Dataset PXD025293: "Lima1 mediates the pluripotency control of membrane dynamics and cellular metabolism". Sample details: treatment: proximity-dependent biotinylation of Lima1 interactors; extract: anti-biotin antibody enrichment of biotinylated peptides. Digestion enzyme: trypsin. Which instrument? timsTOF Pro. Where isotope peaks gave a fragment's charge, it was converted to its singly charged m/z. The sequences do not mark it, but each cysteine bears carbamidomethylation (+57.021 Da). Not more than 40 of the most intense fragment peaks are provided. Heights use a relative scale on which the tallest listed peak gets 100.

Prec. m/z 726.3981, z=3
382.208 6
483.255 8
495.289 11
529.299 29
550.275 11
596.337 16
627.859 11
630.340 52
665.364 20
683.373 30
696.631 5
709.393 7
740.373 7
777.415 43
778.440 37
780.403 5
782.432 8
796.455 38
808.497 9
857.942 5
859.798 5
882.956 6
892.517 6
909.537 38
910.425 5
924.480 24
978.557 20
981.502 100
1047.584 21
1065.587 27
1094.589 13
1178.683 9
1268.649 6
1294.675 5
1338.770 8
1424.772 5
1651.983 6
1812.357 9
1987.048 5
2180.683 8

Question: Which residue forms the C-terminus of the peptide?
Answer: Lysine, symbol K.

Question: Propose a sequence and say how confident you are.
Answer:
1. TPGQVLSLISSLGFFTPVGEK	firm

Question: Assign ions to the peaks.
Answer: 382.208 is internal PGQV, 483.255 is b(5)+, 495.289 is internal PGQVL, 529.299 is y(5)+, 596.337 is b(6)+, 630.340 is y(6)+, 665.364 is b(7)-H2O+, 683.373 is b(7)+, 777.415 is y(7)+, 778.440 is b(8)-H2O+, 782.432 is y(15)-H2O++, 796.455 is b(8)+, 892.517 is b(9)-NH3+, 909.537 is b(9)+, 924.480 is y(8)+, 978.557 is b(10)-H2O+, 981.502 is y(9)+, 1065.587 is b(11)-H2O+, 1094.589 is y(10)+, 1178.683 is b(12)-H2O+, 1268.649 is y(12)+

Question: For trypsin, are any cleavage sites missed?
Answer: Count: 0.

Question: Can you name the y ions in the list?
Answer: y5, y6, y7, y8, y9, y10 and y12.